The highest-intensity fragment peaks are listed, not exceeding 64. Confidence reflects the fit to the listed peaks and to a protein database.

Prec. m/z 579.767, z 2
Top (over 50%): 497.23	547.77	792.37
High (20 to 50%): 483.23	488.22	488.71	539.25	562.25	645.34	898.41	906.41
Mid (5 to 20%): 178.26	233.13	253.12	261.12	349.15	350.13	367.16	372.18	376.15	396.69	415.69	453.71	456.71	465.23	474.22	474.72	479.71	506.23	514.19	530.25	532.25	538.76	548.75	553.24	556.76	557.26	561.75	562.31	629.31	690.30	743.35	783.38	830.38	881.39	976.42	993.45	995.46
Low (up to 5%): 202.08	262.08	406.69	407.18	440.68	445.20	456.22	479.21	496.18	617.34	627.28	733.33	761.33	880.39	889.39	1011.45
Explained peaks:
ion	m/z
y(2) +SF	253.12
y(3) +N	367.16
y(4) +M[Oxidation]	514.19
y(5) +I	627.28
y(6) +R	783.38
y(7) +D	898.41
y(8) +P	995.46
b(2) +YP	261.12
b(3) +D	376.15
b(4) +R	532.25
b(5) +I	645.34
b(6) +M[Oxidation]	792.37
b(6)^2	396.69
b(7) +N	906.41
b(7)^2	453.71
b(8) +S	993.45
b(8)^2	497.23
y(3)-H2O	349.15
y(3)-NH3	350.13
y(4)-H2O	496.18
y(7)-H2O	880.39
y(7)-NH3	881.39
b(7)-NH3	889.39
b(7)-NH3^2	445.20
b(8)-NH3	976.42
b(8)-H2O^2	488.22
b(8)-NH3^2	488.71
a(2)	233.13
a(5)	617.34
precursor-CH4SO^2	547.77
int(NS)	202.08
int(M[Oxidation]N)	262.08
int(PDRIM[Oxidation])	629.31
int(PDRIM[Oxidation]N)	743.35
Sequence: YPDRIM[Oxidation]NSF (prob. 99%)
Modifications: oxidation on M6
Elemental formula: C51H75N13O16S
Monoisotopic mass: 1157.5175 Da
Matched intensity: 66%
Protein: Tubulin beta-1 chain (TUBB1, Q9H4B7)
Residues: 159-167
Stretches of unproven order: none

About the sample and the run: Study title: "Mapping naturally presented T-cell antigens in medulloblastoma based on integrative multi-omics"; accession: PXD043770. Sampled organism(s): Homo sapiens. Immunopeptidomics atlas of medulloblastoma: HLA class I and class II peptides were immunoprecipitated from tumors of patients and sequenced by LC-MS/MS to find tumor-associated antigens, compared against a benign immunopeptidome database and integrated with transcriptomic and epigenetic data. Each tumor gives HLA class I and, for some, class II eluates, often with repeated injections. Experimental condition: material: brain tumor tissue; clinical group: medulloblastoma; extract: HLA class I immunoprecipitation (W6/32). A protease was not used on the sample before the peptides were measured. Instrument: Orbitrap Fusion Lumos; fragmentation: CID.